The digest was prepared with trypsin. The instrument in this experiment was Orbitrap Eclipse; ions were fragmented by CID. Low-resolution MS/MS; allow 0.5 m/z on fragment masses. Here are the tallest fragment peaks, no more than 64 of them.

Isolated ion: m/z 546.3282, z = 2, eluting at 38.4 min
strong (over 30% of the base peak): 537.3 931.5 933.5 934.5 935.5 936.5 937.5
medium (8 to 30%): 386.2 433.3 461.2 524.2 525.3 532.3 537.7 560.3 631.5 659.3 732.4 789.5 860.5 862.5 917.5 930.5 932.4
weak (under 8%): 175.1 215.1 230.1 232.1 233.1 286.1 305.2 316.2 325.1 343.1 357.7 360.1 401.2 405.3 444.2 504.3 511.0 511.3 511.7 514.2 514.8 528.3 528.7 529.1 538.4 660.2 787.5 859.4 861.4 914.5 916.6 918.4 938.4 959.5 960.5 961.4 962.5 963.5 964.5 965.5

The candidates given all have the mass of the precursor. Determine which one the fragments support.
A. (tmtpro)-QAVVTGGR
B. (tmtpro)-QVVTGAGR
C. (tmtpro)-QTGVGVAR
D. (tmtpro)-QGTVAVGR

The answer is B.

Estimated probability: 0.99
Assigned peaks: 175.1 is y1; 215.1 is y2-NH3; 232.1 is y2; 286.1 is y3-NH3; 343.1 is y4-NH3; 360.1 is y4; 405.3 is a1; 433.3 is b1; 444.2 is y5-NH3; 461.2 is y5; 504.3 is a2; 532.3 is b2; 537.3 is precursor-H2O²⁺; 560.3 is y6; 631.5 is b3; 659.3 is y7; 660.2 is y7+i; 732.4 is b4; 789.5 is b5; 860.5 is b6; 861.4 is b6+i; 917.5 is b7; 918.4 is b7+i